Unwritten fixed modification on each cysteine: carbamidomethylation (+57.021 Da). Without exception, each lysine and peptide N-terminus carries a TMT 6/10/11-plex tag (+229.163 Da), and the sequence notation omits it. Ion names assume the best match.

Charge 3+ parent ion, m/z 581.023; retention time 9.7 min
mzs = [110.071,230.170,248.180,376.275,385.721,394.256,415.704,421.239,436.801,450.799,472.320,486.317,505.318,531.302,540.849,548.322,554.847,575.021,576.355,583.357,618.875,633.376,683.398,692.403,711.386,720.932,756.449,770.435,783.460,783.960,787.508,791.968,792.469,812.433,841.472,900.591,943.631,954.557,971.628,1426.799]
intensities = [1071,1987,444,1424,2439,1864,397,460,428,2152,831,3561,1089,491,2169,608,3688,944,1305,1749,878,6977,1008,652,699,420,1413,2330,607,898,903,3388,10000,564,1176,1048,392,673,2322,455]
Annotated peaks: {"imm(H)": 110.071, "intact tag": 230.170, "y1": 376.275, "y5^2": 385.721, "b3^2": 394.256, "y6^2": 421.239, "b4^2": 450.799, "b5^2": 486.317, "y2": 505.318, "b6^2": 554.847, "parent-18^3": 575.021, "y3": 576.355, "b7^2": 583.357, "b8^2": 618.875, "y4": 633.376, "b9^2": 683.398, "y9^2": 720.932, "y5": 770.435, "b3": 787.508, "y6": 841.472, "b4": 900.591, "a5": 943.631, "y7": 954.557, "b5": 971.628}
Sequence: AKELAHGAEK
Estimated confidence: 0.99
Matched intensity: 64%
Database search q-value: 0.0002

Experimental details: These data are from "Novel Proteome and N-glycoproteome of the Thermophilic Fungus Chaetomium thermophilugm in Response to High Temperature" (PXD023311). Biological source: Thermochaetoides thermophila. Sample details: strain: CGMCC 3.17990; material: mycelium; medium: CCM medium; time: 3 days growth; temperature: 30, 50 and 55 °C mixed in one TMT set; fraction: 3. Proteins were cut into peptides with trypsin. Fragmentation was carried out by HCD, with Q Exactive Plus as the instrument.